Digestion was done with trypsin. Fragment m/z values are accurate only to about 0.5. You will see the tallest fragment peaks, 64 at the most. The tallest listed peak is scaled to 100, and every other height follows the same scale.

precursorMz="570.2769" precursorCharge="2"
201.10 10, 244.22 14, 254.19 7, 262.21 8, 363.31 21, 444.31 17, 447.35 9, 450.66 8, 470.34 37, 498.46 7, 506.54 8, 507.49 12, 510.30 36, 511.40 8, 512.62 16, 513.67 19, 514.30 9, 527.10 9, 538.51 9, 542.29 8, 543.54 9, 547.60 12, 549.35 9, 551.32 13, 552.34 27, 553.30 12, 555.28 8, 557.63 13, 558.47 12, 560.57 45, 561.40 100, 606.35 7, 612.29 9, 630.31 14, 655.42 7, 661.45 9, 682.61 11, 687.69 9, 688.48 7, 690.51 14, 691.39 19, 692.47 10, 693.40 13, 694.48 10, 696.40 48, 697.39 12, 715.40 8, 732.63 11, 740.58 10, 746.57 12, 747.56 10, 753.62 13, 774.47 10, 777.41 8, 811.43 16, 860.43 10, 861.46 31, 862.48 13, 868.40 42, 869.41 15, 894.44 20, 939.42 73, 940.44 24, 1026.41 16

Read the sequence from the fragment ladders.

Precursor m/z 570.2769, charge 2+, neutral mass 1138.539 Da.

y series (read from the C-terminus; start 19.018, water plus a proton):
y2 262.21: +243.19 = a gap, perhaps D + K/Q, or E + N, or G + W, or R + S
y3 363.31: +101.10 = T
y4 510.30: +146.99 = F
y5 696.40: +186.10 = W
y6 811.43: +115.03 = D
y7 868.40: +56.97 = G
y8 939.42: +71.02 = A
y9 1026.41: +86.99 = S
Whole peptide (MH+) minus the last y ion: 113.14 = L/I

b series from the N-terminal end, starting value H+ (1.007):
b2 201.10: +200.09 = a gap, perhaps A + E, or L/I + S, or T + V
b(n) 444.31: +243.21 = a gap, perhaps D + K/Q, or E + N, or G + W, or R + S
b(n) 630.31: +186.00 = W
b(n) 777.41: +147.10 = F
What remains between the final b ion and the whole peptide (MH+, less water)? 344.13 = an unread stretch

Sequence with mass gaps: LSAGDWFT<243.19>. Each L may be isoleucine.

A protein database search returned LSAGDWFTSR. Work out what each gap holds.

Gap 243.19 -> SR (243.133)
Its calculated mass is 1138.541 Da, and the precursor gives 1138.539.

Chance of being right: 99%
What each peak is: b2 201.10 | a3 or y2-18 244.22 | b3-18 254.19 | y2 262.21 | y3 363.31 | b5 444.31 | y8^2 470.34 | y4 510.30 | y4 13C 511.40 | p-18^2 561.40 | b6-18 612.29 | b6 630.31 | y5 696.40 | y5 13C 697.39 | b7 777.41 | y6 811.43 | b8-18 860.43 | y7 868.40 | y7 13C 869.41 | y8 939.42 | y8 13C 940.44 | y9 1026.41